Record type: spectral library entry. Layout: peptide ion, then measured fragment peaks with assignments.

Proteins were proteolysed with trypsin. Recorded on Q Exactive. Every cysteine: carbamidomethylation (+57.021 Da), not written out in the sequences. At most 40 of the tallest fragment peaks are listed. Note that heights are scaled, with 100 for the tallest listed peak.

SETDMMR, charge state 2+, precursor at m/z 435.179
70.066 8
71.087 19
72.082 5
75.001 4
84.082 8
85.102 11
86.097 12
98.985 100
105.034 4
110.072 8
120.081 14
129.103 5
154.051 6
157.084 13
171.077 6
175.120 19 y1
187.029 8
189.088 19 a2
197.014 5
205.040 6
205.097 8
206.032 9
208.954 12
210.027 8
210.951 37
212.948 10
217.083 9 b2
289.955 5
290.957 10
306.162 4 y2
307.966 5
308.967 8
313.205 4
322.919 6
326.184 4
327.112 4
374.591 4
437.202 8 y3
552.228 4 y4
653.278 17 y5
Match probability: 0.99

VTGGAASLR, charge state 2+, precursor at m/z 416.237
70.066 8
71.087 33
72.082 100 immonium V
74.061 15 immonium T
84.082 18
85.102 16
86.097 24 immonium L/I
88.040 9
104.054 8
128.108 14
129.103 27
133.986 14
136.077 19
141.103 6
147.113 11
159.078 6 int. TG
169.099 7
173.129 32 a2
175.120 21 y1
183.114 11 b2-H2O
186.125 47
201.124 29 b2
205.917 7
214.120 10
215.649 8
244.166 15
265.017 6
283.027 10
289.954 10
301.189 6
345.978 8
414.273 9
446.275 6 y4
515.321 15
546.325 7
574.333 6 y6
604.317 7
617.365 21
631.357 36 y7
732.406 14 y8
Match probability: 0.99